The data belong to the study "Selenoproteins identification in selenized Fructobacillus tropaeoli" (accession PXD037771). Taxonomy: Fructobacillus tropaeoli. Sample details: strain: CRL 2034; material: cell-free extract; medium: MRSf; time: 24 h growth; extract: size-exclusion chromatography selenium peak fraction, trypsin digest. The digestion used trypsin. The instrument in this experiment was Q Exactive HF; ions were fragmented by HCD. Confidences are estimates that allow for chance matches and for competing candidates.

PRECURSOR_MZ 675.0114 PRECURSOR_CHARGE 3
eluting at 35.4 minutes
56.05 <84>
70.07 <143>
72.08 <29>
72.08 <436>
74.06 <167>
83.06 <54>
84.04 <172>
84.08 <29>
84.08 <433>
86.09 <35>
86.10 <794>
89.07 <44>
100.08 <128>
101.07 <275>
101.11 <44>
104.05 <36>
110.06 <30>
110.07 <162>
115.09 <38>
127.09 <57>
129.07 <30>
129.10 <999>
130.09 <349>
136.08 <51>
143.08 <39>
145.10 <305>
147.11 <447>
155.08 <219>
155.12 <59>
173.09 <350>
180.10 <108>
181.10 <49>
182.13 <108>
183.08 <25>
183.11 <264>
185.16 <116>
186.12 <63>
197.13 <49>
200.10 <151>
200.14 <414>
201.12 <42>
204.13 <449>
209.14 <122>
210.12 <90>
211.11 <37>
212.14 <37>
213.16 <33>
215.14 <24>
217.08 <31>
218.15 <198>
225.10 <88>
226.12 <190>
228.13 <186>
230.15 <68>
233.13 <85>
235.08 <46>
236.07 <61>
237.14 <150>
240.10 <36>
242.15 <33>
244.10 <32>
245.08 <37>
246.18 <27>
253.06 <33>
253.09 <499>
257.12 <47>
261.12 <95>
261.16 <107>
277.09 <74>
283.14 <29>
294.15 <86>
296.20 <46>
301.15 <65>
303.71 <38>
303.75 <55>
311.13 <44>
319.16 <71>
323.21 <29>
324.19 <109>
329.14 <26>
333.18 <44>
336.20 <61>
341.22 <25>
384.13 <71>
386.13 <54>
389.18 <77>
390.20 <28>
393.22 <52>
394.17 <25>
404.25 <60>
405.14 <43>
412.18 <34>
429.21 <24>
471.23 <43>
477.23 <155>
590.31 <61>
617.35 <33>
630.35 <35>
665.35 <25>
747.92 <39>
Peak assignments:
ion	m/z
y1 +K	147.11
y1(2+)	74.06
y2 +G	204.13
y3 +D	319.16
y4 +A	390.20
y5 +S	477.23
y6 +I	590.31
b2 +QV	228.13
b3 +I	341.22
y1-H2O	129.10
y1-NH3	130.09
y2-H2O	186.12
y3-H2O	301.15
b2-H2O	210.12
b2-NH3	211.11
b3-H2O	323.21
b3-NH3	324.19
b4-NH3	471.23
a1	101.07
a2	200.14
internal EQA-H2O	311.13
internal EQA	329.14
internal PYQ	389.18
internal M[Oxidation]EQ	405.14
Imm-P	70.07
Imm-V	72.08
Imm-E-H2O	84.04
Imm-K-NH3	84.08
Imm-L/I	86.10
Imm-K	101.11
Imm-M	104.05
Imm-Y	136.08
Rank 1: QVIM[Oxidation]EQATKPYQISADGK
Confidence: 90%
Formula: C87H143N23O30S
Theoretical neutral mass: 2022.0092 Da
Matched intensity: 53%
Bond coverage: 8 of 17
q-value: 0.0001
Neutral mass: 2022.012 Da
Residues whose order the peaks leave open: Q1-V2, M4-Q12